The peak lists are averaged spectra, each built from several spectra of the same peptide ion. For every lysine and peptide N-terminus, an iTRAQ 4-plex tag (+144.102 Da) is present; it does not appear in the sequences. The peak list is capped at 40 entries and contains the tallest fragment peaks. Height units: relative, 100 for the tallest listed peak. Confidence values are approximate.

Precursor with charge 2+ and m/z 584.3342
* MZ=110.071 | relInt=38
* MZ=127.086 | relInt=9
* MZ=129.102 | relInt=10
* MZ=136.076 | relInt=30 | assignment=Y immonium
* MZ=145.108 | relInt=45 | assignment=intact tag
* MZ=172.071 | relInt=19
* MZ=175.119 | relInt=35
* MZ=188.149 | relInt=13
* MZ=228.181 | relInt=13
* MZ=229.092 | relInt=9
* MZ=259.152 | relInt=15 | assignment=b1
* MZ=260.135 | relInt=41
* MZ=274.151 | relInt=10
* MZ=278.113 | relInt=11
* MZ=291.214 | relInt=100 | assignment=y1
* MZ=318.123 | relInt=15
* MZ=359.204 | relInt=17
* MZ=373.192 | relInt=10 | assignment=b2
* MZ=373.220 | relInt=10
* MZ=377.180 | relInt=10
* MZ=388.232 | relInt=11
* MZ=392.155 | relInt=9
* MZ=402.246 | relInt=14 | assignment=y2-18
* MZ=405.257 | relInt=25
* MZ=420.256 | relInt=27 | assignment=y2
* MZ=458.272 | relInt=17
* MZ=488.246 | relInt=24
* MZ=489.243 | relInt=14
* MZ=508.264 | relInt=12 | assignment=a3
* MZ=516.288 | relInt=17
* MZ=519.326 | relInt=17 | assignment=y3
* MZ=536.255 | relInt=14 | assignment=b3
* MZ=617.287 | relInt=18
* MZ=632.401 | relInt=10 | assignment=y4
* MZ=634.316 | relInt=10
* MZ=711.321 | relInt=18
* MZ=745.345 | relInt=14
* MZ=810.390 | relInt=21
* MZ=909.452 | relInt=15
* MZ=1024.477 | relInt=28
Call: NNYLVEK (prob. 99%)
Modified residues: only the fixed ones
Chemical formula: C47[13C]6H86N12[15N]2O15
Calculated mass: 1166.6539 Da
Explained intensity: 37%

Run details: Organism of origin: Plasmodium falciparum. Fragmented using HCD.